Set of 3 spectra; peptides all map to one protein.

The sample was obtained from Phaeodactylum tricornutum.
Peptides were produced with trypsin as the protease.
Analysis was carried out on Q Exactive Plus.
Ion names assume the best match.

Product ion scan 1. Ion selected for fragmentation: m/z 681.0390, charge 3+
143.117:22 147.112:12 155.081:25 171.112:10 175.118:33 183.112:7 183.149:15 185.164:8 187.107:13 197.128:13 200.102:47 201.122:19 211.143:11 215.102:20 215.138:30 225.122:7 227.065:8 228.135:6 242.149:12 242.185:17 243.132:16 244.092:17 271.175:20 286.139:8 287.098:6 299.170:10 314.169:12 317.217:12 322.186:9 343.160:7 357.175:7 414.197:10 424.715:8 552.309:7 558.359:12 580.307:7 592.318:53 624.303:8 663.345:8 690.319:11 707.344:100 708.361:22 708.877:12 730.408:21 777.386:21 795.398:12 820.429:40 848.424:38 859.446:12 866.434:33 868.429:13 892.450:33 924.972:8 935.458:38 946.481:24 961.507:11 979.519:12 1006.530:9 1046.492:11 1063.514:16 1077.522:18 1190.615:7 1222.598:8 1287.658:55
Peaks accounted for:
147.11 y1
317.22 y3
558.36 y5
730.41 y7
859.45 y8
946.48 y9
1077.52 y10
1190.62 y11
1287.66 y12
200.10 b3
299.17 b4
414.20 b5
242.19 y2-H2O
271.18 a4
228.14 int(GAV)
286.14 int(AVD)
314.17 int(VDV)
343.16 int(GAVD)
357.18 int(DLQ)
Hits:
* AGAVDVIKPIMSEGDLQGLK (confidence 99%)

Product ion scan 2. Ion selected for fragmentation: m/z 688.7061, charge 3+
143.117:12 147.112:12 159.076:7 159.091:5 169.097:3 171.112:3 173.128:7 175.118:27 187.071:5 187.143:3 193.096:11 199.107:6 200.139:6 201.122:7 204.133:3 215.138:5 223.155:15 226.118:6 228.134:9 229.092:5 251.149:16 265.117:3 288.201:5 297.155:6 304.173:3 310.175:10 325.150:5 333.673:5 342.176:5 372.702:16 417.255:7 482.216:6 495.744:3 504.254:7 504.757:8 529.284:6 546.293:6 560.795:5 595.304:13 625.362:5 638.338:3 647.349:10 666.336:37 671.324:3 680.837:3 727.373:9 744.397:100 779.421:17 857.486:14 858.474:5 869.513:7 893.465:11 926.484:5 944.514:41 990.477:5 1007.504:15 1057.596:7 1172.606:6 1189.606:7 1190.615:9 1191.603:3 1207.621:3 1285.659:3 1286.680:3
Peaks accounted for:
175.12 y1
417.26 y3
546.29 y4
647.35 y5
744.40 y6
372.70 y6++
857.49 y7
944.51 y8
1057.60 y9
251.15 b2
482.22 b4
595.30 b5
666.34 b6
333.67 b6++
779.42 b7
893.47 b8
1007.50 b9
504.25 b9++
560.80 b10++
1207.62 b11
727.37 y6-NH3
304.17 b3-H2O
990.48 b9-NH3
495.74 b9-NH3++
1189.61 b11-H2O
223.16 a2
638.34 a6
171.11 int(PT-CO)
173.13 int(LS-CO)
199.11 int(PT)
200.14 int(LN-CO)
201.12 int(LS)
228.13 int(LN)
229.09 int(NN)
342.18 int(LNN)
504.76 b9++ iso1
1190.62 b11-H2O iso1
Hits:
* HLAC[Carbamidomethyl]LALNNLSIPTENKR (confidence 99%)

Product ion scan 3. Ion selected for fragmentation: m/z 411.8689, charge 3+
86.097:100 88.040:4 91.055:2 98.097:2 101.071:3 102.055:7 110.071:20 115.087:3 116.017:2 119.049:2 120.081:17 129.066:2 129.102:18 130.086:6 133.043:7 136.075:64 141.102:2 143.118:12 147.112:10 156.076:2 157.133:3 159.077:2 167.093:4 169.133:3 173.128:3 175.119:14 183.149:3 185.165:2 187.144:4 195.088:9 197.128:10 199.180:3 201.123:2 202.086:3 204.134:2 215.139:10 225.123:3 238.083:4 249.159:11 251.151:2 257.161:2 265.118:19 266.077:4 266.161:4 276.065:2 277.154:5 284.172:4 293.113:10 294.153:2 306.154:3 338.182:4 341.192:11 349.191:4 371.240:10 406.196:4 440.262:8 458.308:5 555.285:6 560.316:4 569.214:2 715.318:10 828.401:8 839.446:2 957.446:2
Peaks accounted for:
147.11 y1
284.17 y2
341.19 y3
440.26 y4
555.29 y5
715.32 y6
828.40 y7
957.45 y8
277.15 b2
406.20 b3
129.10 y1-H2O
130.09 y1-NH3
266.16 y2-H2O
249.16 a2
167.09 int(GH-CO)
195.09 int(GH)
265.12 int(YE-CO)
276.07 int(C[Carbamidomethyl]D)
293.11 int(YE)
294.15 int(VGH)
86.10 Imm-L/I
88.04 Imm-D
102.06 Imm-E
110.07 Imm-H
133.04 Imm-C(cam)
136.08 Imm-Y
Hits:
* IYELC[Carbamidomethyl]DVGHK (confidence 99%)

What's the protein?
Uncharacterized protein (PTTT1_LOCUS12891, A0A8J9S1Z5).

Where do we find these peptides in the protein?
IYELCDVGHK (59-68), HLACLALNNLSIPTENKR (99-116), AGAVDVIKPIMSEGDLQGLK (280-299).

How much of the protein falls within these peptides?
The peptides cover 48 of the 537 residues, i.e. 9%.